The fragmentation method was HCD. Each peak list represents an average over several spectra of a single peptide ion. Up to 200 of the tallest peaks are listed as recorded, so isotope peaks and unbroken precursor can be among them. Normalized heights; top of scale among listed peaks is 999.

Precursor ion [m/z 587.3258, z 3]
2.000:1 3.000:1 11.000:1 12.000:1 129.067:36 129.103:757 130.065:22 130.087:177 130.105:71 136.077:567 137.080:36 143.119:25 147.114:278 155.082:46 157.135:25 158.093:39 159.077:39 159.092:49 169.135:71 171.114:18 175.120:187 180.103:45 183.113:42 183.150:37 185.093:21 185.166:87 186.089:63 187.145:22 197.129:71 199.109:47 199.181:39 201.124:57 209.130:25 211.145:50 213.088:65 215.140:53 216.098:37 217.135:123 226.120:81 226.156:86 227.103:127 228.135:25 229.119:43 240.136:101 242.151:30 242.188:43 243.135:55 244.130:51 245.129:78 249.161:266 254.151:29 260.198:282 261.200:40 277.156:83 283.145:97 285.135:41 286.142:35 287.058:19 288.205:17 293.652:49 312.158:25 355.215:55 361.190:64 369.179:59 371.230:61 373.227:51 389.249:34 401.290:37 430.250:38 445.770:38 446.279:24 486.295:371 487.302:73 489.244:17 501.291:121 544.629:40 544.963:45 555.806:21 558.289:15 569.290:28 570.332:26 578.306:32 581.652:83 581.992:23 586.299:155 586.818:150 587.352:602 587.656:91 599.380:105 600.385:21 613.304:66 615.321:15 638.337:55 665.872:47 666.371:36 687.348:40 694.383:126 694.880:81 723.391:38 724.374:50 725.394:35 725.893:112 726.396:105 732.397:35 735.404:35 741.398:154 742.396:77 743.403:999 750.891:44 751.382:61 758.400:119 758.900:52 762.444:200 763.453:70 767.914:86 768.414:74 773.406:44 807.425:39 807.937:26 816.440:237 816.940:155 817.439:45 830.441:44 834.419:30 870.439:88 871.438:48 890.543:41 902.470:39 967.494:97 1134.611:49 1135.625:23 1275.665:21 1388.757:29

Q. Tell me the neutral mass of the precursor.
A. The value is 1758.956 Da, the product of (m/z − 1.00728) and 3.

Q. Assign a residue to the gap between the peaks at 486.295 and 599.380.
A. Peak-to-peak difference 113.085; matches leucine or isoleucine (L/I), residue mass 113.084.

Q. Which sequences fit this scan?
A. KPFGPVDEKYLPELK (prob. 99%)

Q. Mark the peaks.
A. 147.114 [y1] | 260.198 [y2] | 486.295 [y4] | 599.380 [y5] | 762.444 [y6] | 890.543 [y7] | 445.770 [y7^2] | 1134.611 [y9] | 665.872 [y11^2] | 694.383 [y12^2] | 767.914 [y13^2] | 816.440 [y14^2] | 544.629 [y14^3] | 226.156 [b2] | 373.227 [b3] | 430.250 [b4] | 741.398 [b7] | 870.439 [b8] | 750.891 [b13^2] | 807.425 [b14^2] | 129.103 [y1-H2O] | 130.087 [y1-NH3] | 242.188 [y2-H2O] | 371.230 [y3-H2O] | 501.291 [y8-H2O^2] | 807.937 [y14-NH3^2] | 209.130 [b2-NH3] | 355.215 [b3-H2O] | 723.391 [b7-H2O] | 724.374 [b7-NH3] | 581.652 [parent-NH3^3] | 254.151 [internal GPV] | 312.158 [internal PVD] | 369.179 [internal GPVD] | 569.290 [internal PVDEK] | 613.304 [internal PFGPVD] | 136.077 [imm. Y] | 130.105 [y1-H2O M+1] | 137.080 [imm. Y M+1] | 261.200 [y2 M+1] | 446.279 [y7^2 M+1] | 487.302 [y4 M+1] | 544.963 [y14^3 M+1] | 581.992 [parent-NH3^3 M+1] | 600.385 [y5 M+1] | 666.371 [y11^2 M+1] | 694.880 [y12^2 M+1] | 742.396 [b7 M+1] | 751.382 [b13^2 M+1] | 763.453 [y6 M+1] | 768.414 [y13^2 M+1] | 816.940 [y14^2 M+1] | 817.439 [y14^2 M+2] | 871.438 [b8 M+1] | 1135.625 [y9 M+1]